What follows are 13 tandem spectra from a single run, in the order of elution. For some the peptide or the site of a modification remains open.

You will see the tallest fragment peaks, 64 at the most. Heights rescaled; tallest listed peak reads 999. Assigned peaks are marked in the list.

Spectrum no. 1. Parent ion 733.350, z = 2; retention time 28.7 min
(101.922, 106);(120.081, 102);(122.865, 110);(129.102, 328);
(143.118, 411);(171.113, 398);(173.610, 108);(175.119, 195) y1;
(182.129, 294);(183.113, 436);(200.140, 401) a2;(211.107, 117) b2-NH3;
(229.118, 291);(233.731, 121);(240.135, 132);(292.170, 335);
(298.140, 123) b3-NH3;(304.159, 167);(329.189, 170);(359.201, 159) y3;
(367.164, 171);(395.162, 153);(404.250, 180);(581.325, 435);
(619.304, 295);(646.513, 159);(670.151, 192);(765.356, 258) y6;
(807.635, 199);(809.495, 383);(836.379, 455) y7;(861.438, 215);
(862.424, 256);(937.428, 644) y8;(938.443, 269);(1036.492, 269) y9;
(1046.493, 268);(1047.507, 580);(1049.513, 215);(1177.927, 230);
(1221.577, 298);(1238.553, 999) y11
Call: QVSDVTAAD(+57.02)YPSR (more likely than not, 70%)

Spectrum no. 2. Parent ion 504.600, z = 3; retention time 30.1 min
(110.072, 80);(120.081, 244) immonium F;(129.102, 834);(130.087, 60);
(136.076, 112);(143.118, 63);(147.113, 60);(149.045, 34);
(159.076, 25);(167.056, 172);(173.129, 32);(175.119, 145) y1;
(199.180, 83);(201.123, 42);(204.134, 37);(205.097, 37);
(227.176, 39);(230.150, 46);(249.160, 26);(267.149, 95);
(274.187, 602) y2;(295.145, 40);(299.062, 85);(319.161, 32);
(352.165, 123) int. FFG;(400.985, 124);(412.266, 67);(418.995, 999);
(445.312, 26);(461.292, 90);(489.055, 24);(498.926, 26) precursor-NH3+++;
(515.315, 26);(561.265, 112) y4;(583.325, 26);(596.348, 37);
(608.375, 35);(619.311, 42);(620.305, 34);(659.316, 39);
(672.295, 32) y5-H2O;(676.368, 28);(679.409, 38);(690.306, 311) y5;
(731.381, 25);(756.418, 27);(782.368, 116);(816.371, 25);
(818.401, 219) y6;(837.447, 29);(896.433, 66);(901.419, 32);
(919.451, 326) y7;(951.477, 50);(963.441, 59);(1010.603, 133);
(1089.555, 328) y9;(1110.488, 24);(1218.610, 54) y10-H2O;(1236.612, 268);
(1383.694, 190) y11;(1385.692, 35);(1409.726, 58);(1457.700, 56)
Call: KFFGLTKED(+57.02)DVR (less likely, 35%); else KFFGLTKEDD(+57.02)VR (less likely, 35%)
Too few site-determining ions to place the modification firmly.

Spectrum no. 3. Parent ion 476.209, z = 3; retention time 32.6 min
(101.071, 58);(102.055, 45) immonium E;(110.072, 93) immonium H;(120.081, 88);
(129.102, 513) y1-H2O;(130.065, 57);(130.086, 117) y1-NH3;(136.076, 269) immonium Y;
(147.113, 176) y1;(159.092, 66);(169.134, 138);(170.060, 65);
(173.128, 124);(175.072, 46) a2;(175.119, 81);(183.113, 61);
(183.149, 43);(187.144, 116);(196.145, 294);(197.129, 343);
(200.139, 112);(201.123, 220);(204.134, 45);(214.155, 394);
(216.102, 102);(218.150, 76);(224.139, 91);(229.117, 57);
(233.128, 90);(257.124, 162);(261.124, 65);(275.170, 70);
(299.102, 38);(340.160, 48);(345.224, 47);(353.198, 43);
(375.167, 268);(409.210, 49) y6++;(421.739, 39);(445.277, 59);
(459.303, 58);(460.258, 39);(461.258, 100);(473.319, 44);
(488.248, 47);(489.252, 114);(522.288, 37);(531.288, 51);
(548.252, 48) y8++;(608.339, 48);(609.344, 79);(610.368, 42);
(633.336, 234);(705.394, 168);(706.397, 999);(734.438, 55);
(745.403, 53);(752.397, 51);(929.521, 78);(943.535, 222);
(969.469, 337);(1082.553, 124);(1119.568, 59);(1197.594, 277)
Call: DSEYDH(+57.02)YLAEK (less likely, 20%); else DSEYDHYLAE(+57.02)K (less likely, 10%)
Too few site-determining ions to place the modification firmly.

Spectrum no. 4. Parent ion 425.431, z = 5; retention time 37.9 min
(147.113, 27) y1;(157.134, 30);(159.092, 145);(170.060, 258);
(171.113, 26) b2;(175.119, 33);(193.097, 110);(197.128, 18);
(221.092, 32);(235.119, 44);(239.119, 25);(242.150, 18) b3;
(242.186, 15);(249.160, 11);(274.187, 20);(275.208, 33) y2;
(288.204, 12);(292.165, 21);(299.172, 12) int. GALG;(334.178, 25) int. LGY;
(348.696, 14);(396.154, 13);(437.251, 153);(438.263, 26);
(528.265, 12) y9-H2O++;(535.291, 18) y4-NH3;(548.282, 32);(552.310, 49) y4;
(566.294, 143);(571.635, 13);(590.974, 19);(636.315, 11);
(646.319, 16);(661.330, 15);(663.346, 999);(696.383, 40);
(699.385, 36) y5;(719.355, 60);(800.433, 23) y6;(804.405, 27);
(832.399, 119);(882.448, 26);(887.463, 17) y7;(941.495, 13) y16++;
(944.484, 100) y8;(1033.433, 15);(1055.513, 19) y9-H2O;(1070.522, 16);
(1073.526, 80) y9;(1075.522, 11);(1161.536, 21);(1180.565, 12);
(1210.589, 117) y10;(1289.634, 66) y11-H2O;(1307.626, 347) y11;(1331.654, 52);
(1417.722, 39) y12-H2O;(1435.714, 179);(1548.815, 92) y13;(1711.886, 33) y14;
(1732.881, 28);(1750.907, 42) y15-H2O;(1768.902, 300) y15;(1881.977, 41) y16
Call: LGALGYLKPHEGSTFNYKK (almost certain, 99%)
Cleavages seen: 15 of 18

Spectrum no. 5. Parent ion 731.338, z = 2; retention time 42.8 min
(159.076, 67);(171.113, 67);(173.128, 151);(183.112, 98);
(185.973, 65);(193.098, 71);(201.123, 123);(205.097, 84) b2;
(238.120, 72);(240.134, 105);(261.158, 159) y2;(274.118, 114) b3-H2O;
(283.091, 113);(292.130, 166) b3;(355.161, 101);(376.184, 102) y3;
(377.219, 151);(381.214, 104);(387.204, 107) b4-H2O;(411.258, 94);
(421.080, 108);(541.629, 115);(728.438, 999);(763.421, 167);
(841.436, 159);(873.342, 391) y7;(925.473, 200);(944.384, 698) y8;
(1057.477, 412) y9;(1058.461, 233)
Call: FGSILASC(+57.02)SYDGK(+57.02) (less likely, 35%); else FGSILASC(+57.02)SYD(+57.02)GK (less likely, 15%)
Too few site-determining ions to place the modification firmly.

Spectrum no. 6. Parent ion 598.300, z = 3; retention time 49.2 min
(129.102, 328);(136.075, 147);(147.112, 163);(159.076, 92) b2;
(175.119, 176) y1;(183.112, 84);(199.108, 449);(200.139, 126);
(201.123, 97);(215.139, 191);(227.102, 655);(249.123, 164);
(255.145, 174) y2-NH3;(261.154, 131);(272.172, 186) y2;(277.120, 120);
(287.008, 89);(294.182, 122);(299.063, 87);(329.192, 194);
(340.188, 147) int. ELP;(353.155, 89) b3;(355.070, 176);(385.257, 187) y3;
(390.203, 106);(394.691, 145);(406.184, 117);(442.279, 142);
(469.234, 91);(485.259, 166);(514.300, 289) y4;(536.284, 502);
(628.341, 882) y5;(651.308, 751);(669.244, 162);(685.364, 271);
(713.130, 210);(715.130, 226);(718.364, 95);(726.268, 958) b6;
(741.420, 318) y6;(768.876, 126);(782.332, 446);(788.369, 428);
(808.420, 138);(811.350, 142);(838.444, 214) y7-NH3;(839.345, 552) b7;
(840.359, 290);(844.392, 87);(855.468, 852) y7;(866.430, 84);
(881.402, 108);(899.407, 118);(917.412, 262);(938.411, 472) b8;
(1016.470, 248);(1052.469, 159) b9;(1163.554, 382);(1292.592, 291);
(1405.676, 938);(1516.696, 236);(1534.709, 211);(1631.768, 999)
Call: SAH(+57.02)EEDLVNLNELPR (more likely than not, 65%)

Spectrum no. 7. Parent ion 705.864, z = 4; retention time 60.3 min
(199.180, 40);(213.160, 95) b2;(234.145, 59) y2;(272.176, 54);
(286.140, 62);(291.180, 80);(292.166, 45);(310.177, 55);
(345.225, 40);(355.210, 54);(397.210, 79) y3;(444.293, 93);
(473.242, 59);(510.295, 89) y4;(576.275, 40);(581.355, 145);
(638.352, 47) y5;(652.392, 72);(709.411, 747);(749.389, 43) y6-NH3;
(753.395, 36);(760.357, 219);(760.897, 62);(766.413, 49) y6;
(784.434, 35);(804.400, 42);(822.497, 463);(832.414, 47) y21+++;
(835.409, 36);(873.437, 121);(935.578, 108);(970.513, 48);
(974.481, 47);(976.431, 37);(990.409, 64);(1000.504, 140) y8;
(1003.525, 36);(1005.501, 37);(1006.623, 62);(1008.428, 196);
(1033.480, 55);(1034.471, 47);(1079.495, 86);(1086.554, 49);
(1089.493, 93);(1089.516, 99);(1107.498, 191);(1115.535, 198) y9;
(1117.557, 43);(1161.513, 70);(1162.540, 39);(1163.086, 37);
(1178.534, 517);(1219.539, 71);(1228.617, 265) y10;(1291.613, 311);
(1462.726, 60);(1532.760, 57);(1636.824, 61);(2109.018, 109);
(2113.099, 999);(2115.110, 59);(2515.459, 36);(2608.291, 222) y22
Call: VLLDSKD(+57.02)STAVDYKLDSFQQLYSK (less likely, 10%); else VLLD(+57.02)SKDSTAVDYKLDSFQQLYSK (less likely, 10%); else VLLDSKDSTAVD(+57.02)YKLDSFQQLYSK (less likely, 10%); else VLLDSK(+57.02)DSTAVDYKLDSFQQLYSK (less likely, 5%)
Too few site-determining ions to place the modification firmly.

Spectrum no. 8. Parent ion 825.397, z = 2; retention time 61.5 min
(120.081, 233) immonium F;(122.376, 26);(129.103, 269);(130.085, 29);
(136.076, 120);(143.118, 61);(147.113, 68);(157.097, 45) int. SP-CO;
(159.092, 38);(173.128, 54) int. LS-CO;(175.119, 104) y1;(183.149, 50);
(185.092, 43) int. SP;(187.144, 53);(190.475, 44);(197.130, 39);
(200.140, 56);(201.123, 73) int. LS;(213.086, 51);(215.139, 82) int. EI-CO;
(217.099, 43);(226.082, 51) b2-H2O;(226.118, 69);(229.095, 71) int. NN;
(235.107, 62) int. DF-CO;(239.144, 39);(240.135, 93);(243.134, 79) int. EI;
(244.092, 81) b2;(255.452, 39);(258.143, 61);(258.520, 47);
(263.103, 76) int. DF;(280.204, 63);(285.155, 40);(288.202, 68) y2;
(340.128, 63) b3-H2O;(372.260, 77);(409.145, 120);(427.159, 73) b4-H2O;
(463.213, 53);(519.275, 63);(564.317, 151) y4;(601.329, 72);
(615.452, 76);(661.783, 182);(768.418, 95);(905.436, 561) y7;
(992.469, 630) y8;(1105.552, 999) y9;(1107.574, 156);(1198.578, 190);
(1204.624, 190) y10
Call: ENNSVLSPEDFEIR via the M+1 peak (almost certain, 99%)
Cleavages seen: 8 of 13

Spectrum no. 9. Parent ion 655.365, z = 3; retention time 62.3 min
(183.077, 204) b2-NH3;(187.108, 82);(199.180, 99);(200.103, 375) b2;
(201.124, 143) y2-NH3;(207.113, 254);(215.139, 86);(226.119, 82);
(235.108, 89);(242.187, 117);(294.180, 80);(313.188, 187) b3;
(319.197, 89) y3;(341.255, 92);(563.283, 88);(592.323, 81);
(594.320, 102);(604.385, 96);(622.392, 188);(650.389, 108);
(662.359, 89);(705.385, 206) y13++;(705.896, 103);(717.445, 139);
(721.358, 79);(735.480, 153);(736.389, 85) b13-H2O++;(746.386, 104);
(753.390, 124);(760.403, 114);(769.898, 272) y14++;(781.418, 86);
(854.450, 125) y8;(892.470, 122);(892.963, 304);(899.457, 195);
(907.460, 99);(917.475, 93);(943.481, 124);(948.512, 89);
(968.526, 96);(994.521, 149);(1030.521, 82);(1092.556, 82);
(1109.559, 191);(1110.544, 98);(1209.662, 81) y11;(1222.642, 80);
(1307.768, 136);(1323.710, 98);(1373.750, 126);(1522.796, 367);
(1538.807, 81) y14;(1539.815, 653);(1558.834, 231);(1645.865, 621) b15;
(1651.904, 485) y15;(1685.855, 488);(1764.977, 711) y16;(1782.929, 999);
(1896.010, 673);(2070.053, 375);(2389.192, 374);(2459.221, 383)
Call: AQLIESLEILH(+57.02)NAGVTAK (less likely, 35%)

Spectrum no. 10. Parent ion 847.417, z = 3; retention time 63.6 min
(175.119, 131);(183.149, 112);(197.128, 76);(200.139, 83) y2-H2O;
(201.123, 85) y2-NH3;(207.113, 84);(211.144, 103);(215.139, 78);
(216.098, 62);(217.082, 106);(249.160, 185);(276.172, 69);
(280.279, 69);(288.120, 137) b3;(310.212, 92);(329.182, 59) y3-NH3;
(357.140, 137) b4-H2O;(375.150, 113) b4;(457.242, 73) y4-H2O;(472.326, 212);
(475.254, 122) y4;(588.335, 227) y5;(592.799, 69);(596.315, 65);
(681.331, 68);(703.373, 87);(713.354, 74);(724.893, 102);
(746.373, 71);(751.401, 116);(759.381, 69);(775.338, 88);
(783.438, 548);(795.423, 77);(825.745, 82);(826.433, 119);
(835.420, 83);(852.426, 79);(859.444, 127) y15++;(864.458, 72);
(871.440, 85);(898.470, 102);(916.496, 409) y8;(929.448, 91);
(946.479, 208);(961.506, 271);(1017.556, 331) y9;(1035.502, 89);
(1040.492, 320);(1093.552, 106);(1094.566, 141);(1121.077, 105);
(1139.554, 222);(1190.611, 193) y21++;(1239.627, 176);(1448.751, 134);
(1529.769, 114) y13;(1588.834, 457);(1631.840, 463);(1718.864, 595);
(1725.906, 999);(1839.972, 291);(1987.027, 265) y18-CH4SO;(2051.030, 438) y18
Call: TGESISM(+15.99)VTSHDFITSQILEQAK via the M+2 peak (highly likely, 90%)
Cleavages seen: 10 of 22

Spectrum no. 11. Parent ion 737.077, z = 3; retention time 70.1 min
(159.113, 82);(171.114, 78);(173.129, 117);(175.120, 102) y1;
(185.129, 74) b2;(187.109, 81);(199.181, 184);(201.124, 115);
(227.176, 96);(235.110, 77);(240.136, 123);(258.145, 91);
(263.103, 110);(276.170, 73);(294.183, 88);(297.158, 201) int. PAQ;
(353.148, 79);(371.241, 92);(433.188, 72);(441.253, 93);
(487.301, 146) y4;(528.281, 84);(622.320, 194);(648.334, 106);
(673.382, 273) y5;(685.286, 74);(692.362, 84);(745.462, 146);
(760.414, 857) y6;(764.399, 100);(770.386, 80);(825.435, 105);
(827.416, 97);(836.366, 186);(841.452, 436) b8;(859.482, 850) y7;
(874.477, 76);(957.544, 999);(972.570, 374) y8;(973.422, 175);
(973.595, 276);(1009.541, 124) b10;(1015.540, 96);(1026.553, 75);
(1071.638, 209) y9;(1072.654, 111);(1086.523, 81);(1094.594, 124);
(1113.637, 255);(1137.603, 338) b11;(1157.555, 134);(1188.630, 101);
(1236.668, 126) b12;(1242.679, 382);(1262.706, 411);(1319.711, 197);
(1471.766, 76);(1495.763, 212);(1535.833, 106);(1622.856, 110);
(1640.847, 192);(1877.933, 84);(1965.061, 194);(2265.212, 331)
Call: IAEKNGVEPAQVLVSWAIQR via the M+1 peak (almost certain, 99%)
Cleavages seen: 10 of 19

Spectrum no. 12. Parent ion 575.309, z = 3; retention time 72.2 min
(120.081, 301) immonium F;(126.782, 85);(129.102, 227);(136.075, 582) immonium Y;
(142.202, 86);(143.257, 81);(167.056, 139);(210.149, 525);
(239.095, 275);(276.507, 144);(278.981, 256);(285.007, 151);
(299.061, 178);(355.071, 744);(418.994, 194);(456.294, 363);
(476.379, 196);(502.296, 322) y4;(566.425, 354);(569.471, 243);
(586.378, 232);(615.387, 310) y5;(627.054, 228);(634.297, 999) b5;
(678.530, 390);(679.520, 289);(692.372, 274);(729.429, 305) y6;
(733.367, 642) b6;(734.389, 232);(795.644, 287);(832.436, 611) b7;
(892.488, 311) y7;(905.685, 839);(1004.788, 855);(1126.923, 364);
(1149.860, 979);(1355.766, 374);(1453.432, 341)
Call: TNRFDVVYNLLS(+27.99)VR (less likely, 35%)

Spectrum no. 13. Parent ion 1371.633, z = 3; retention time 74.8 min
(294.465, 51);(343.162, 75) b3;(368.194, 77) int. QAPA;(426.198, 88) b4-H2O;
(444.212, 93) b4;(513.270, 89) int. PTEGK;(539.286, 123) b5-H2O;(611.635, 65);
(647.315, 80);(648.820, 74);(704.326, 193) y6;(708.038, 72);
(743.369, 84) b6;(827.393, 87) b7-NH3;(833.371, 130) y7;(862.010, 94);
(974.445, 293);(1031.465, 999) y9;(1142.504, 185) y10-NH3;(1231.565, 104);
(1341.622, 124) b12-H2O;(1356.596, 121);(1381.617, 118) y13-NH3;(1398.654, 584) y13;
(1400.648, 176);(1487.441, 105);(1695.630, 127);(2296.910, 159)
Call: DNLTLWTDLSEAPAATEEQQQSSQAPAAQPTEGKAD(+57.02)QE (less likely, 15%); else DNLTLWTDLSEAPAATEEQQQSSQAPAAQPTEGKADQE(+57.02) (less likely, 15%); else DNLTLWTDLSEAPAATEEQQQSSQAPAAQPTEGK(+57.02)ADQE (less likely, 10%)
Too few site-determining ions to place the modification firmly.

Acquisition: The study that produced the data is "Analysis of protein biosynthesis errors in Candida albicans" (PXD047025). This sample is of Candida albicans origin. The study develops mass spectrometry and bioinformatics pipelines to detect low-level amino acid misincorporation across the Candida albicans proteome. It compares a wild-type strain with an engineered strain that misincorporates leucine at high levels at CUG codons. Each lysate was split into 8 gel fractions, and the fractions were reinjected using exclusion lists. Sample conditions: strain: T0; genotype: wild type; material: cells; medium: YPD; time: exponential phase (OD 1.0-1.5). Digestion of the proteins employed trypsin. Data acquired on Q Exactive.